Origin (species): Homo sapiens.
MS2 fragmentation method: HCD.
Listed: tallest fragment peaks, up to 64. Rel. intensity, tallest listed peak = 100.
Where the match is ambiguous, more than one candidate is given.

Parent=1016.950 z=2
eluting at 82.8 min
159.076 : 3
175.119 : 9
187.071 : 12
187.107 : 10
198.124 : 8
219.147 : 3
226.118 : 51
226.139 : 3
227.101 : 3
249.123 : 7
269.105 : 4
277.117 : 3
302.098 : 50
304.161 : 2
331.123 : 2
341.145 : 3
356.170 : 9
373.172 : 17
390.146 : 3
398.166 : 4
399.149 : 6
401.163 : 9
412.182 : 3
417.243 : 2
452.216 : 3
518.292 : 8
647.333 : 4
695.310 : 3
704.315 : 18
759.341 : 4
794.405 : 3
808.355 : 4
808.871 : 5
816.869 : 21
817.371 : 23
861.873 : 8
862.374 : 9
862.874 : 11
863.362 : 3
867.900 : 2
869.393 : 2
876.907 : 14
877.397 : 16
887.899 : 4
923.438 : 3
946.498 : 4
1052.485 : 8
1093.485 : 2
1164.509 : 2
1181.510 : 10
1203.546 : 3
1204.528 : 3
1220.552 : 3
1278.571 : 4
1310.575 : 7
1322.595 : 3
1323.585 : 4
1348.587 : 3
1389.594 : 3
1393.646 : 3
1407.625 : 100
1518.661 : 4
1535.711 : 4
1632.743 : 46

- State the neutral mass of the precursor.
  Subtract 1.00728 from the m/z and multiply the result by 2: 2031.885 Da.

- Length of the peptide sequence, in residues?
  Peptide length = 17 residues.

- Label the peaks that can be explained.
  1407.625 (y11); 226.118 (int PQ); 302.098 (b3); 1632.743 (y13); 817.371 (y13^2 13C); 816.869 (y13^2); 704.315 (y11^2); 373.172 (a4); 187.071 (b2); 1181.510 (y9); 401.163 (b4); 175.119 (y1); 1052.485 (y8); 198.124 (int PQ-CO); 518.292 (y4); 249.123 (int EF-CO); 1310.575 (y10); 759.341 (y12-H2O^2); 1518.661 (y12-NH3); 647.333 (y5); 808.355 (y13-NH3^2); 794.405 (y6); 227.101 (int PE); 923.438 (y7); 277.117 (int EF); 159.076 (a2); 695.310 (y11-H2O^2); 452.216 (int PQPE); 1389.594 (y11-H2O); 1164.509 (y9-NH3); 417.243 (y3); 304.161 (y2)

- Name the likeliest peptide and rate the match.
  GEDVPQPEEEEFETIER
Confidence: confident, 99%
Alternatives: none close

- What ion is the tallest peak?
  The ion y11 gives the peak at m/z 1407.625; it corresponds to the last 11 residues (PEEEEFETIER), charge 1+.

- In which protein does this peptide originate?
  Chromodomain-helicase-DNA-binding protein 1 (CHD1, O14646), residues 260 to 276.

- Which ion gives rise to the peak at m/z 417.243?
  Ion: y3. m/z: 417.243. Corresponds to the last 3 residues (IER), charge 1+.